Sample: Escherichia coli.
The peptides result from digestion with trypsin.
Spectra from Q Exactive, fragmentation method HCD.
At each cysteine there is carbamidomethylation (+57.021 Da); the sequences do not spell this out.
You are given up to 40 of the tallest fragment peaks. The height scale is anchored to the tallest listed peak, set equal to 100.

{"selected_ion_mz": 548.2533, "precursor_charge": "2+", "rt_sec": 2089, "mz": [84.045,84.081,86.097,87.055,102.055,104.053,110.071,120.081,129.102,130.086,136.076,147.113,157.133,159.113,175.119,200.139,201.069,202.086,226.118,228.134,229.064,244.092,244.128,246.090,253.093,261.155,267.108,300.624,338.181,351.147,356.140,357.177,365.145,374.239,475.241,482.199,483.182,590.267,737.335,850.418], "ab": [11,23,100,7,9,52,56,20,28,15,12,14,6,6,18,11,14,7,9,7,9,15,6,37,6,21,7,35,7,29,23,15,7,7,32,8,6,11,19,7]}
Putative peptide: MNIFDHYR (prob. 0.99)
Formula: C49H70N14O13S
Protein's organism: Escherichia coli
Neutral mass: 1094.492 Da
Residues the ladder does not order: M1-N2
Identified fragments:
- immonium L/I, 86.097
- immonium N, 87.055
- immonium M, 104.053
- immonium H, 110.071
- immonium F, 120.081
- immonium Y, 136.076
- y1, 175.119
- internal-NI-28, 200.139
- internal-NI, 228.134
- b2-17, 229.064
- b2, 246.090
- internal-DH, 253.093
- y2, 338.181
- y3, 475.241
- y4, 590.267
- y5, 737.335
- y6, 850.418